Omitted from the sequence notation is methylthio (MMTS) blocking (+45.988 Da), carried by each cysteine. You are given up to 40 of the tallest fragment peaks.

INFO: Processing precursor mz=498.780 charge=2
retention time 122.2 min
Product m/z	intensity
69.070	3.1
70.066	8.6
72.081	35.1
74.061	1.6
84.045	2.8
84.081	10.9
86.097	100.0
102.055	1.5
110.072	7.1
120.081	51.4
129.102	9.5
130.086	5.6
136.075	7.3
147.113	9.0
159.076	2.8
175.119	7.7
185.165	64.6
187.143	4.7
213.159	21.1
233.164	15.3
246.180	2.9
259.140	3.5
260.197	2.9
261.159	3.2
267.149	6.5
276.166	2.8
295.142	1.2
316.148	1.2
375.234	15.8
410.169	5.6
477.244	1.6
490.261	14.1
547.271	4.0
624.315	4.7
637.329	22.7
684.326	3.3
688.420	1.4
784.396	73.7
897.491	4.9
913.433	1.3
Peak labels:
72.081: imm V
74.061: imm T
86.097: imm L/I
120.081: imm F
175.119: y(1)
185.165: a(2)
213.159: b(2)
233.164: int. IF-CO
259.140: y(2)-NH3
261.159: int. IF
267.149: int. FF-CO
276.166: y(2)
295.142: int. FF
316.148: int. DVT
375.234: y(3)
410.169: int. FFD
490.261: y(4)
637.329: y(5)
784.396: y(6)
Candidates: {"VIFFDVTR": "high"}
Calculated mass: 995.5440 Da
Share of listed intensity explained: 82%
Cleavages seen: 6 of 7
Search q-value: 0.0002
Protein: Uncharacterized endoplasmic reticulum membrane protein YJR015W (YJR015W, P47090)
Location: 460-467
Organism: Saccharomyces cerevisiae
Neutral mass: 995.545 Da
Residues whose order the peaks leave open: V1-I2

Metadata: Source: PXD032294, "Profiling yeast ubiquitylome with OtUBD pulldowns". Biological source: Saccharomyces cerevisiae. Recorded for this sample: material: whole cell lysate, affinity pulldown eluate; medium: YPD; time: mid-exponential phase. The proteins were cleaved with trypsin. The data come from Q Exactive.